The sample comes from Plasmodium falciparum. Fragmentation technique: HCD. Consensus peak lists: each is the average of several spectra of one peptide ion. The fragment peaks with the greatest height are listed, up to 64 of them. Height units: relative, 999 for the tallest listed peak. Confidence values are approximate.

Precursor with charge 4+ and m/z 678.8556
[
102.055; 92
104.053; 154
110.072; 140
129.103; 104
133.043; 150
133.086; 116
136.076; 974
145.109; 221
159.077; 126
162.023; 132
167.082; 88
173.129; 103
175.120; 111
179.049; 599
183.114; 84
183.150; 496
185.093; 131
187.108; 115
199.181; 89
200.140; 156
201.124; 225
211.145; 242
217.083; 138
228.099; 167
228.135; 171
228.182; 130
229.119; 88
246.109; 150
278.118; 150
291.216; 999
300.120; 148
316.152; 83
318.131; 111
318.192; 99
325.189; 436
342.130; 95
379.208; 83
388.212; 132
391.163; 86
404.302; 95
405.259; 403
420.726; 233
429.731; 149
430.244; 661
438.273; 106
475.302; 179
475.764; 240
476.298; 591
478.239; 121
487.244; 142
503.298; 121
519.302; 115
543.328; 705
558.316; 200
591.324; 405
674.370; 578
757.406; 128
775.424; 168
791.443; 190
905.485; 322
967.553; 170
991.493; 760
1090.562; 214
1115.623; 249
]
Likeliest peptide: [iTRAQ4plex]-IGDIMTTDVVTGSYPINLSDANK[iTRAQ4plex] [0.99]
Mods: an iTRAQ 4-plex tag on the N-terminus and an iTRAQ 4-plex tag on K23; Elemental formula: C112[13C]6H194N28[15N]2O40S; Cleavages seen: 13 of 22; Residues whose order the peaks leave open: I1-D3, T7-D8, V10-Y14, P15-I16, L18-S19
Peak annotations: 291.216 y1, 136.076 Imm-Y, 991.493 b8, 543.328 b4, 430.244 b3, 476.298 y3, 674.370 b5, 183.150 int(PI-CO), 325.189 int(PIN), 591.324 y4, 405.259 y2, 905.485 y7, 1115.623 y9, 211.145 int(PI), 201.124 int(VT), 145.109 whole tag, 1090.562 b9, 558.316 y9(2+), 791.443 y6, 228.135 int(IN), 775.424 b6, 228.099 int(TGS-H2O), 200.140 int(IN-CO), 104.053 Imm-M, 246.109 int(TGS), 300.120 int(TTD-H2O), 217.083 int(TD), 757.406 b6-H2O, 159.077 int(TG), 318.131 int(TTD), 438.273 int(PINL), 173.129 int(VT-CO), 229.119 int(DI), 183.114 int(VT-H2O), 316.152 int(TDV)